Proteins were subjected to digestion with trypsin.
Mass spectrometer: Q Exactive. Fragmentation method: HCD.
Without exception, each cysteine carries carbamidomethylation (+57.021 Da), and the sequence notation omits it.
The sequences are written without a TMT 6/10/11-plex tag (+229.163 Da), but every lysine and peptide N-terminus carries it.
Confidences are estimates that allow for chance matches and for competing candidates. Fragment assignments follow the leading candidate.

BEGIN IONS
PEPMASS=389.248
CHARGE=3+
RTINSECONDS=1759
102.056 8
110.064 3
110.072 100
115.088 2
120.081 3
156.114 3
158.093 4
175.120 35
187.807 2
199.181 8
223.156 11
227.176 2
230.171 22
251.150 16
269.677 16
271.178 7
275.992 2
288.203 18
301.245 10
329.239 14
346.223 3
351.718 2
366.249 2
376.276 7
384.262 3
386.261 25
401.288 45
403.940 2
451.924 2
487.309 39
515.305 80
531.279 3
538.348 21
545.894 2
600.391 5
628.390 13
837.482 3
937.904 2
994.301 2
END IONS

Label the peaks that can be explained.
imm E 102.056
imm H 110.072
y(1)-NH3 158.093
y(1) 175.120
int(LL-CO) 199.181
int(IH-CO) 223.156
int(LL) 227.176
whole tag 230.171
int(IH) 251.150
y(4)++ 269.677
y(2)-NH3 271.178
y(2) 288.203
a(1) 301.245
b(1) 329.239
y(3)-NH3 384.262
b(2) 386.261
y(3) 401.288
a(3) 487.309
b(3) 515.305
y(4) 538.348
a(4) 600.391
b(4) 628.390

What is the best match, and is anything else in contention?
VGEIHLLR
Estimated confidence: very high, 99%

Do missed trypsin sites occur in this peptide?
It has none.

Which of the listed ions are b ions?
b1, b2, b3 and b4.

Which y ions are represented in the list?
y1, y2, y3 and y4.